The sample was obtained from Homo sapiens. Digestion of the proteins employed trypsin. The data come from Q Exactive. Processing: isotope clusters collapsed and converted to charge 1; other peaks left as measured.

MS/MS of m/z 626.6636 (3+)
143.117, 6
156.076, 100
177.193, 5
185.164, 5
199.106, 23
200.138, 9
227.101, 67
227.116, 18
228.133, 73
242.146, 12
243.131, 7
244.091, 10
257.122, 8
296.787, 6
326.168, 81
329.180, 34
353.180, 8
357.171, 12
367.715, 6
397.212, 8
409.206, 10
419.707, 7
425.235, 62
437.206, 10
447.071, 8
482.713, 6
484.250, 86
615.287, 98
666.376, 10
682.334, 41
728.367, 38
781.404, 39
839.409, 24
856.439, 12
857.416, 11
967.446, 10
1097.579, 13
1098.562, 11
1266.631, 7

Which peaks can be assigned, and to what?
y1 +H = 156.08, y2 +A = 227.12, y4 +GL = 397.21, y5 +S = 484.25, y6 +M = 615.29, y7 +L = 728.37, y8 +Q = 856.44, y10 +LQ = 1097.58, b3 +GGL = 228.13, b4 +E = 357.17, b7 +PEV = 682.33, b8 +V = 781.40, y8-NH3 = 839.41, y8-H2O^2 = 419.71, y9-NH3 = 967.45, a3 = 200.14, a4 = 329.18, internal-EP-CO = 199.11, internal-EP = 227.10, internal-LQ = 242.15, internal-LE = 243.13, internal-QQ = 257.12, internal-PEV = 326.17, internal-PEVV = 425.24, internal-PEVVLQ = 666.38

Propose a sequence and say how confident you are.
GGLEPEVVLQQLMSGLAH (secure, 99%)